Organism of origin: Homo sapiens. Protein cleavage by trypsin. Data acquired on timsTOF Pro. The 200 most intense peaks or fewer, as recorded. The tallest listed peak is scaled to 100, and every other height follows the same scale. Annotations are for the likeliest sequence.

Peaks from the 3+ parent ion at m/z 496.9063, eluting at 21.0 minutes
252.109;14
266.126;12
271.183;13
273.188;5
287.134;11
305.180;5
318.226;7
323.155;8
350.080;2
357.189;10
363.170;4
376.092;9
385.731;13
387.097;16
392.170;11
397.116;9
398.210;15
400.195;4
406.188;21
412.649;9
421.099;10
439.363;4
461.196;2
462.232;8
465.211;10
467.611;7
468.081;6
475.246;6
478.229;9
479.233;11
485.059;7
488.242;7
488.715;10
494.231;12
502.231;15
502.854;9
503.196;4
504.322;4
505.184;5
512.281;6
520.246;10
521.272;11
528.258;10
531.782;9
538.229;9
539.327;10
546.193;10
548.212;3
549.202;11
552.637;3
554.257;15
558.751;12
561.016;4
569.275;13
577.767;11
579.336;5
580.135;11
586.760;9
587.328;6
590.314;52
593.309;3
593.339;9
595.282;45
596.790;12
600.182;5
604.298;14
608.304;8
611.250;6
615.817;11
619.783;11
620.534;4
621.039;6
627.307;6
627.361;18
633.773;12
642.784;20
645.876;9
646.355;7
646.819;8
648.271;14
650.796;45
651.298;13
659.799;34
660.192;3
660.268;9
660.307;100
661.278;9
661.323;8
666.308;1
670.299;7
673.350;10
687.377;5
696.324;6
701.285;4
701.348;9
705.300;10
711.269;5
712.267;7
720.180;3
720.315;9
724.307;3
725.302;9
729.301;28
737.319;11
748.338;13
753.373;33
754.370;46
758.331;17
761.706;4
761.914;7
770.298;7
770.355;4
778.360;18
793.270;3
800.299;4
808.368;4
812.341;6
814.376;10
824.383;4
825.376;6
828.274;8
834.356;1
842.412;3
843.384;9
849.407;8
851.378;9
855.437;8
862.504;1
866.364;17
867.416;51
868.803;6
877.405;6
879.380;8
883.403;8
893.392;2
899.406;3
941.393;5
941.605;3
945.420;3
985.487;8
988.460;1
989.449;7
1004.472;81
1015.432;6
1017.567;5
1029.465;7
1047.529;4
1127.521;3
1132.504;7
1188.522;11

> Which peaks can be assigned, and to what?
590.31 [y5], 753.37 [y6 +Y], 867.42 [y7 +N], 1004.47 [y8 +H], 595.28 [y10(2+) +GQ], 659.80 [y11(2+) +E], 899.41 [b8], 494.23 [y8-17(2+)], 650.80 [y11-18(2+)], 528.26 [internal HNYL], 651.30 [y11-18(2+)+i]

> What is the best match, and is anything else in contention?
{"AVEGQHNYLC[Propionamide]AGR": "near certain, 98%"}

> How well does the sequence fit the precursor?
Error +2.1 ppm vs. calculated m/z 496.9053.

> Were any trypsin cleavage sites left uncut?
No, none.